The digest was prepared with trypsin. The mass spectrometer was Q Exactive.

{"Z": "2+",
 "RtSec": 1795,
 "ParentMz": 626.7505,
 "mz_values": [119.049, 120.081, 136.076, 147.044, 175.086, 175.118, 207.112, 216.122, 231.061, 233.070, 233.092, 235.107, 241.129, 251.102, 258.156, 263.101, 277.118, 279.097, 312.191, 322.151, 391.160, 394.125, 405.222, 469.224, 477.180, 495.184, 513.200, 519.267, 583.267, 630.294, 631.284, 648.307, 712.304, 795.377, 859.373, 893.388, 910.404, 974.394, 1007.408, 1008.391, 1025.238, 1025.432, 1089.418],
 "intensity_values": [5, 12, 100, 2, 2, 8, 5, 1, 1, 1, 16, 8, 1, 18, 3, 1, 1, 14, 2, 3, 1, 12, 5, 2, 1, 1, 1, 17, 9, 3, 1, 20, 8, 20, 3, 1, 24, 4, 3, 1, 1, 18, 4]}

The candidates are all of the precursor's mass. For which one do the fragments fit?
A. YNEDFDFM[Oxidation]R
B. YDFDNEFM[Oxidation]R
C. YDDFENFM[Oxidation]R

C.

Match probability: 0.99
Assignments:
* 120.08 = immonium F
* 136.08 = immonium Y
* 175.12 = y1
* 231.06 = DD internal
* 235.11 = DF-CO internal
* 251.10 = a2
* 258.16 = y2-CH4SO
* 263.10 = DF internal
* 277.12 = FE internal
* 279.10 = b2
* 322.15 = y2
* 391.16 = FEN internal
* 394.13 = b3
* 405.22 = y3-CH4SO
* 469.22 = y3
* 519.27 = y4-CH4SO
* 583.27 = y4
* 648.31 = y5-CH4SO
* 712.30 = y5
* 795.38 = y6-CH4SO
* 859.37 = y6
* 910.40 = y7-CH4SO
* 974.39 = y7
* 1025.43 = y8-CH4SO
* 1089.42 = y8